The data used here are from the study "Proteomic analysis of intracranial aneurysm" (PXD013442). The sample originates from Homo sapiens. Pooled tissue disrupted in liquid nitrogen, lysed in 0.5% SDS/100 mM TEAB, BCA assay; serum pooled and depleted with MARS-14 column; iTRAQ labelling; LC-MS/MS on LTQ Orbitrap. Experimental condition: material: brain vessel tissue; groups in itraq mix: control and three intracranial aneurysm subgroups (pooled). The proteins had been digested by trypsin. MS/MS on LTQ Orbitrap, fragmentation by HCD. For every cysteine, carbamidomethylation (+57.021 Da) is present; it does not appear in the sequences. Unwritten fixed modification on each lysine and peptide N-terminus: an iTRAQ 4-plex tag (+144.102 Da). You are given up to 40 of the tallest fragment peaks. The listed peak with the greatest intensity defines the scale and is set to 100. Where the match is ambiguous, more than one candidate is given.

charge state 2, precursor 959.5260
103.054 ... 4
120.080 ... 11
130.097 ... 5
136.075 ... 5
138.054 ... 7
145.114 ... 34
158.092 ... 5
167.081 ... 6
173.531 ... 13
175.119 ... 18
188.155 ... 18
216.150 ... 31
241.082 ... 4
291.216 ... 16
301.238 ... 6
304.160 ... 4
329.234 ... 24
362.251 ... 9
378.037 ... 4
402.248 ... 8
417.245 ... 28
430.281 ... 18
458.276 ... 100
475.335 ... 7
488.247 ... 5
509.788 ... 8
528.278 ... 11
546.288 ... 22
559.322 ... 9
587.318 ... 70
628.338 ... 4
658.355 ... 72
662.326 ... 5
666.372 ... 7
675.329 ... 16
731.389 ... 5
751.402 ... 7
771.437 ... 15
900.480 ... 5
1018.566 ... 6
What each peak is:
m/z 175.119: y1 +R
m/z 304.160: y2 +E
m/z 417.245: y3 +L
m/z 546.288: y4 +E
m/z 675.329: y5 +E
m/z 1018.566: y7 +AK
m/z 509.788: y7 2+
m/z 666.372: y10 2+ +ALE
m/z 216.150: b1 +A
m/z 329.234: b2 +L
m/z 458.276: b3 +E
m/z 587.318: b4 +E
m/z 658.355: b5 +A
m/z 771.437: b6 +L
m/z 900.480: b7 +E
m/z 751.402: b11 2+
m/z 158.092: y1-NH3
m/z 528.278: y4-H2O
m/z 301.238: a2
m/z 430.281: a3
m/z 559.322: a4
m/z 402.248: internal KE
Top candidate: ALEEALEAKEELER
Reliability: 99%
Modified residues: only the fixed ones
Molecular formula: C77[13C]6H140N20[15N]2O29
Theoretical neutral mass: 1917.0299 Da
Cleavages seen: 12 of 13
Protein match: Myosin-11 (MYH11, P35749)
Protein positions: 1491-1504
Protein's organism: Homo sapiens
Precursor neutral mass: 1917.037 Da
Order not fixed by the main ion series: A8-K9